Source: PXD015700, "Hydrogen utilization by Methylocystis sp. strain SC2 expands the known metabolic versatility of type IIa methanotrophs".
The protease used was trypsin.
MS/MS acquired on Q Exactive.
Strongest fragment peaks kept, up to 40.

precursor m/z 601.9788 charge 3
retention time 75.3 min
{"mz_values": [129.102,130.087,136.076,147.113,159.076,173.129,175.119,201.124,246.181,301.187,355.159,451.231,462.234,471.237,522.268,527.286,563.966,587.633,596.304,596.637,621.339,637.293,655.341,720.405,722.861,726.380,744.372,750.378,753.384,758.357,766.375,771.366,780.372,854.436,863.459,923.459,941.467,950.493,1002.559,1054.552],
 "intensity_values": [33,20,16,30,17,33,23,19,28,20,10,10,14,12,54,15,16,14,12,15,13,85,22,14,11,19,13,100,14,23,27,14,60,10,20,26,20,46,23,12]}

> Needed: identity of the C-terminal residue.
The residue is arginine (R).

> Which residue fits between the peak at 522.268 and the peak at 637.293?
The difference is 115.025, which corresponds to aspartate (D), residue mass 115.027.

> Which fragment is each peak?
173.129  internal SI-CO
175.119  y1
201.124  internal SI
301.187  b3
355.159  internal PEQ
451.231  y3
462.234  b9-H2O++
471.237  b9++
522.268  y4
527.286  b5
596.304  prec-NH3+++
596.637  prec-NH3+++ isotope
637.293  y5
655.341  b6
726.380  b7
750.378  y6
854.436  b8
863.459  y7
923.459  b9-H2O
941.467  b9
950.493  y8
1054.552  b10

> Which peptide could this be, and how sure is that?
KATPEQAQSIIDAFER [0.99]